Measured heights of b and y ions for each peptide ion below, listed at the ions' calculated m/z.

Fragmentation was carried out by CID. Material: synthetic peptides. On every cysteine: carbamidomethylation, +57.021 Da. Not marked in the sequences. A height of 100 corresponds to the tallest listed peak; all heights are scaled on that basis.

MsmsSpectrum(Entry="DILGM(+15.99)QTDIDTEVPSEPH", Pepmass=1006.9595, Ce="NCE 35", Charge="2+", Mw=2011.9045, mz_values=[469.2041,566.2569,665.3253,674.3178,775.3655,794.3679,836.3619,890.3924,892.9040,895.4156,1118.5034,1123.5266,1219.5511,1238.5536,1339.6012,1348.5936,1447.6621,1467.6598,1671.7167,1760.7894], intensity_values=[2,100,14,2,3,3,2,4,5,7,5,4,6,5,4,10,79,2,1,2], ion=["y4+","y5+","y6+","b6+","b7+","y7+","y15++","b8+","y16++","y8+","b10+","y10+","b11+","y11+","y12+","b12+","b13+","y13+","y15+","b16+"])

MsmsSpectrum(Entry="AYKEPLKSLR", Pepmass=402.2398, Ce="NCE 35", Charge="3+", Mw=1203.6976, mz_values=[175.1190,235.1077,252.1686,288.2030,295.1526,308.7107,351.6947,357.2371,363.2027,375.2350,421.7584,459.2582,485.8058,492.2453,503.3300,515.8002,567.3375,589.2980,616.4141,702.3821,713.4669,842.5094], intensity_values=[16,8,4,7,3,1,3,45,5,40,8,1,100,16,19,5,25,3,3,4,12,3], ion=["y1+","b2+","y4++","y2+","b5++","y5++","b6++","y6++","b3+","y3+","y7++","b8++","y8++","b4+","y4+","b9++","y9++","b5+","y5+","b6+","y6+","y7+"])

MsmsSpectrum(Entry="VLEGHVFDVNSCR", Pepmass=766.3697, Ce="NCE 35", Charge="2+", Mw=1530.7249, mz_values=[422.1816,536.2245,567.2615,595.7722,635.2930,660.2935,716.8355,750.3199,782.4196,897.3883,996.5149,1110.5579,1133.5156,1190.5371,1319.5797], intensity_values=[4,28,11,16,67,20,10,18,6,100,46,2,6,8,5], ion=["y3+","y4+","y9++","y10++","y5+","y11++","y12++","y6+","b7+","y7+","b9+","b10+","y9+","y10+","y11+"])

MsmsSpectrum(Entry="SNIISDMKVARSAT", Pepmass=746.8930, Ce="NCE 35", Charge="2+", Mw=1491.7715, mz_values=[315.1663,428.2504,432.2420,434.2358,489.7555,505.2729,515.2824,530.2788,533.2715,589.8135,604.3413,608.3293,630.3093,646.3556,651.8453,687.3639,703.3770,732.4363,761.3498,863.4767,889.4448,978.5037,988.5132,1059.5503,1065.5358,1178.6198,1215.6514,1291.7039], intensity_values=[37,12,5,11,2,35,4,7,9,31,45,36,22,49,11,77,7,20,8,67,3,29,24,25,100,32,2,3], ion=["b3+","b4+","y8++","y4+","y9++","y5+","b5+","b10++","y10++","y11++","y6+","b11++","b6+","y12++","b12++","b13++","y13++","y7+","b7+","y8+","b8+","y9+","b9+","b10+","y10+","y11+","b11+","y12+"])

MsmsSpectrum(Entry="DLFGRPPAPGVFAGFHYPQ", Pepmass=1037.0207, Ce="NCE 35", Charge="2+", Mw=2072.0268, mz_values=[407.1925,544.2514,561.7720,589.3093,663.3537,691.8644,748.3413,765.3986,819.3784,820.9202,833.9281,849.4310,854.4519,915.4597,922.9652,951.5047,963.9861,966.4468,979.5072,1008.5261,1107.5946,1219.5895,1254.6630,1290.6266,1325.7001,1382.7216,1484.7321,1529.7899,1666.8489,1829.9122], intensity_values=[5,3,1,12,1,6,3,6,2,3,55,8,20,100,6,1,11,4,26,4,9,14,6,1,8,5,13,24,12,18], ion=["y3+","y4+","y10++","b5+","b13++","b14++","y6+","b15++","y7+","y15++","b16++","y16++","b8+","b17++","y17++","b9+","b18++","y8+","y18++","b10+","b11+","y11+","b12+","y12+","b13+","b14+","y14+","b15+","b16+","b17+"])

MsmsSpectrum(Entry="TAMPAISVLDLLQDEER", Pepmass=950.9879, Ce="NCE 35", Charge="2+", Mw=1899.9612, mz_values=[304.1616,433.2041,472.2224,509.2460,548.2311,585.3065,658.8383,672.3385,676.2897,771.4069,789.3737,864.9455,884.4910,900.4641,902.4578,999.5179,1017.4847,1112.6021,1130.5688,1225.6860,1229.6372,1316.6692,1353.7446,1429.7533,1468.7716,1500.7904,1597.8431,1726.8568,1728.8837], intensity_values=[7,12,17,7,46,34,20,10,76,22,66,90,22,2,37,15,85,24,98,22,32,100,12,20,5,5,24,5,5], ion=["y2+","y3+","b5+","y8++","y4+","b6+","y11++","b7+","y5+","b8+","y6+","y15++","b9+","y16++","y7+","b10+","y8+","b11+","y9+","b12+","y10+","y11+","b13+","y12+","b14+","y13+","y14+","b16+","y15+"])